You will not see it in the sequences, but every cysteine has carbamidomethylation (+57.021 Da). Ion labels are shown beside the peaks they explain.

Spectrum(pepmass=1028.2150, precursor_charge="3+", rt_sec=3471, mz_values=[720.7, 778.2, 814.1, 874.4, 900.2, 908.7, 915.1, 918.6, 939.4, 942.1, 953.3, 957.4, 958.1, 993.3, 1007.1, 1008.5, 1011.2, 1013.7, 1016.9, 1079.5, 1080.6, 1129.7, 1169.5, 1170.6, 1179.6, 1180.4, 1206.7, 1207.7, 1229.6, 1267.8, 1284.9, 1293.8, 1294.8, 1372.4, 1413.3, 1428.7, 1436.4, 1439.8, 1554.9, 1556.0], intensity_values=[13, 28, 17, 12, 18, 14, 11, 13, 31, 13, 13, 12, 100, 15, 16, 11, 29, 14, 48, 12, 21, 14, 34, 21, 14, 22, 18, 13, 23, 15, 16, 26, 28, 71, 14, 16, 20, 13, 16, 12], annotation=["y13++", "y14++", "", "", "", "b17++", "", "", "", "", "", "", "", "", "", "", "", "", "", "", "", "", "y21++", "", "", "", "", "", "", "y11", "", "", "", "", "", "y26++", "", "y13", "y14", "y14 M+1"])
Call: QVASMTKPTTIIEKN(+0.98)GDTITIKTQSTFK
Est. probability: 0.35
Neutral mass: 3081.623 Da

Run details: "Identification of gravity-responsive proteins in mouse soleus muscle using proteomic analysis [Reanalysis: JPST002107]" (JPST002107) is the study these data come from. The sample analysed here came from Mus musculus. Protease for the digest: trypsin. Which instrument and fragmentation? LTQ Orbitrap Elite and CID. Fragment tolerance: 0.5 m/z.